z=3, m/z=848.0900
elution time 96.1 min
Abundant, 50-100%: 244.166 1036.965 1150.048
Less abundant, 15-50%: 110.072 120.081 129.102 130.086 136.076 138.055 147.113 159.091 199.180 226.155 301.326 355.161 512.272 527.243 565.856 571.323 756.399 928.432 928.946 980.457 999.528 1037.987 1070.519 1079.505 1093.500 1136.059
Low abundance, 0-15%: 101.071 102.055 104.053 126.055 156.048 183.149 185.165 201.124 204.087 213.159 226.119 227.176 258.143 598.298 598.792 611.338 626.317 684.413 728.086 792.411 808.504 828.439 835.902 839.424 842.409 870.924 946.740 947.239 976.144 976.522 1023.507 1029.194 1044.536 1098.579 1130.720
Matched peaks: 147.11 (y1); 244.17 (y2); 512.27 (b8²⁺); 598.30 (b10²⁺); 870.92 (b15²⁺); 928.43 (b16²⁺); 1036.97 (b18²⁺); 1093.50 (b19²⁺); 1150.05 (b20²⁺); 129.10 (y1-H2O); 130.09 (y1-NH3); 226.16 (y2-H2O); 842.41 (parent-NH3³⁺); 102.06 (Imm-E); 104.05 (Imm-M); 120.08 (Imm-F)
Potential peptides:
- FSTRRFLDGDEMTLADCNLLPK [0.90]
Chemical formula: C110H176N30O35S2 | Theoretical neutral mass: 2541.2356 Da | Mass error: +4.9 ppm | Matched intensity: 39% | Bonds covered: 8 of 21 | Source protein: Chloride intracellular channel protein 4 (Clic4, Q9QYB1) | Position in protein: 173-194 | Organism: Mus musculus | Precursor neutral mass: 2541.248 Da | Order not shown by the fragments: F1-D8, G9-D10, E11-A15, C17-N18

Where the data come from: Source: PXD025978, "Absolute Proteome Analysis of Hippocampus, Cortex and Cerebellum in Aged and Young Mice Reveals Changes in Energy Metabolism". Organism: Mus musculus. Recorded for this sample: strain: C57BL/10J; extract: SDS lysate, MED FASP LysC and trypsin digest. Digestion: trypsin. Peptides were fragmented with HCD and the spectra were recorded on Q Exactive HF.